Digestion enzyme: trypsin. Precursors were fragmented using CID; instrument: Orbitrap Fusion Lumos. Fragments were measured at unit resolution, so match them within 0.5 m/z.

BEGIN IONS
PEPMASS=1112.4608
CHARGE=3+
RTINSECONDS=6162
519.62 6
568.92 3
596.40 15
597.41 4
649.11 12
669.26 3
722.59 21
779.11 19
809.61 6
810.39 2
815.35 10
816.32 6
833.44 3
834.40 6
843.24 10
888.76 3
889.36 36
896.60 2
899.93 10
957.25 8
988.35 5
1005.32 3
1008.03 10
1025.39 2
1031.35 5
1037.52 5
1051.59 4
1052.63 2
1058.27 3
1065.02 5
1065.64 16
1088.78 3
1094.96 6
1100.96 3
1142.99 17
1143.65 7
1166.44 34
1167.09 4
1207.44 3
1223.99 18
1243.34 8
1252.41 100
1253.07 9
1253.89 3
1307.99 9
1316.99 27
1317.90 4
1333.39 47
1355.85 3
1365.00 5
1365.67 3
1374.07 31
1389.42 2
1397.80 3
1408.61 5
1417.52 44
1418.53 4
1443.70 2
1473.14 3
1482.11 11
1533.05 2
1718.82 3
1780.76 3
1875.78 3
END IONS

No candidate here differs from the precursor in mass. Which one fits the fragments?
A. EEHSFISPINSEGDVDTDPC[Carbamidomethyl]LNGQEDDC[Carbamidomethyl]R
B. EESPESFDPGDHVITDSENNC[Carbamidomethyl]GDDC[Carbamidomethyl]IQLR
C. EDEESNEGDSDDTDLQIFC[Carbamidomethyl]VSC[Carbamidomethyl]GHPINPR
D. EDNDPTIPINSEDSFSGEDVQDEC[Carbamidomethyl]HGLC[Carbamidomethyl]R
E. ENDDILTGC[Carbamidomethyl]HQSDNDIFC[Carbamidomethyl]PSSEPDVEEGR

Select C (EDEESNEGDSDDTDLQIFC[Carbamidomethyl]VSC[Carbamidomethyl]GHPINPR). Matched b and y fragment ions: 2 for A, 3 for B, 23 for C, 0 for D and 3 for E.

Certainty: almost certain
Peak identities:
y22(2+): 1252.41
y25(2+): 1417.52
y20(2+): 1166.44
y24(2+): 1374.07
y23(2+): 1316.99
y12(2+): 722.59
y13(2+): 779.11
y21(2+): 1223.99
y5: 596.40
y11(2+): 649.11
y26(2+): 1482.11
b7-H2O: 815.35
y15(2+): 899.93
y14(2+): 843.24
y23-H2O(2+) or y23-NH3(2+): 1307.99
y16(2+): 957.25
y9: 1037.52
y18(2+): 1065.02
y5 iso1: 597.41
y10(2+): 568.92
b9: 1005.32
b7: 833.44
b11: 1207.44
y12: 1443.70